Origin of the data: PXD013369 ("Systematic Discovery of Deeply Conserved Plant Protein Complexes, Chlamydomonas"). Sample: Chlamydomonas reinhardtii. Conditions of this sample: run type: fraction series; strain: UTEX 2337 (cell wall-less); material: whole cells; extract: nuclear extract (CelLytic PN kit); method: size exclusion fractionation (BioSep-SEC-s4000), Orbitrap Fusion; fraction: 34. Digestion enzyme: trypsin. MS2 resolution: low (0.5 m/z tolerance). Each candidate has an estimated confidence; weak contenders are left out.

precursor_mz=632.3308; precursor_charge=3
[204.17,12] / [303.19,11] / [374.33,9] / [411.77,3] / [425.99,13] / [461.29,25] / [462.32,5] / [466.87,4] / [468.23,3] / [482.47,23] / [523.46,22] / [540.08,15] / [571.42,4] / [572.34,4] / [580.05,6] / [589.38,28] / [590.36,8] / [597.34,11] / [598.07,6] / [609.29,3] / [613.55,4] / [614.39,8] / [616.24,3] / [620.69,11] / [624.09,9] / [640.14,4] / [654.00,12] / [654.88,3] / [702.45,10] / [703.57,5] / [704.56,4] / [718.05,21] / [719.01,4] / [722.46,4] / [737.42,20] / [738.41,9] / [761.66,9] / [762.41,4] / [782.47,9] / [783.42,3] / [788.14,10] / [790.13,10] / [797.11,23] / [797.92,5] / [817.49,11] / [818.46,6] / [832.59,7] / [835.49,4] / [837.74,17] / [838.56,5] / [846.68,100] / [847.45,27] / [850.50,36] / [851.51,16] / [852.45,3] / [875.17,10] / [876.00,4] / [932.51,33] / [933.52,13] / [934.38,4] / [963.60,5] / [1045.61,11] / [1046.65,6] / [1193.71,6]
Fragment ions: 204.17 is y2, 303.19 is y3, 374.33 is y4, 425.99 is b8^2+, 461.29 is y5, 462.32 is y5 M+1, 466.87 is y9^2+, 482.47 is b9^2+, 523.46 is y10^2+, 540.08 is b10^2+, 580.05 is y11^2+, 589.38 is y6, 590.36 is y6 M+1, 597.34 is b11^2+, 609.29 is b5, 654.00 is b12^2+, 702.45 is y7, 703.57 is y7 M+1, 718.05 is b13^2+, 737.42 is b7, 738.41 is b7 M+1, 761.66 is b14^2+, 788.14 is b15-H2O^2+, 797.11 is b15^2+, 817.49 is y8, 818.46 is y8 M+1, 846.68 is b16^2+, 850.50 is b8, 851.51 is b8 M+1, 875.17 is b17^2+ or y17-H2O^2+, 932.51 is y9, 933.52 is y9 M+1, 963.60 is b9, 1045.61 is y10, 1046.65 is y10 M+1, 1193.71 is b11
Putative peptide: KFFDAGAILDDIQSAVGK [0.99]
Mods: none | Formula: C86H135N21O27 | Precursor mass error: -6.9 ppm | Matched intensity: 76% | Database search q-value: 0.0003 | Protein: Chloroplast sulfate-binding protein (Sbp, Q6QJE0) | Residues: 435-452 | Taxon: Chlamydomonas reinhardtii | Neutral mass: 1893.971 Da